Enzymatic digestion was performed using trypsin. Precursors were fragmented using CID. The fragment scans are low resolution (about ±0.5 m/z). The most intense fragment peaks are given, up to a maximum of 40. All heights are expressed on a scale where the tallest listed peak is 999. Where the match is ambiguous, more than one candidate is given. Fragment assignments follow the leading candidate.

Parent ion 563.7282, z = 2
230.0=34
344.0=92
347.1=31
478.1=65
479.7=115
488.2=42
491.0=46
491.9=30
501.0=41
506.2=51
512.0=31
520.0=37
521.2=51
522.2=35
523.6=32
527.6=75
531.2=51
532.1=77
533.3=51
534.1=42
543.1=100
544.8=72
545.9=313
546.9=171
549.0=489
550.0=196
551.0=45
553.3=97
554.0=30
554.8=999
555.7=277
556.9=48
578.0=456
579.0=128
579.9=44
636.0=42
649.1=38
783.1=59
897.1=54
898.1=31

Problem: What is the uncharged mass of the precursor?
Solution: Result 1125.442 Da; calc: (m/z − 1.00728) × 2.

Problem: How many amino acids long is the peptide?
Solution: It has 10 residues.

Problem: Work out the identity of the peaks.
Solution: prec-H2O++ 554.8, b5 549.0, y5 578.0, b5 isotope 550.0, y5 isotope 579.0, y3 344.0, b5-NH3 532.1, b4 478.1, b7 783.1, b8 897.1, y4 491.0, b6 636.0, y6 649.1, y2 230.0, b8 isotope 898.1

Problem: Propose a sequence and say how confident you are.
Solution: ANEYASM(+15.99)NPN, probability 98%

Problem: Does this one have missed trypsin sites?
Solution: The peptide contains none.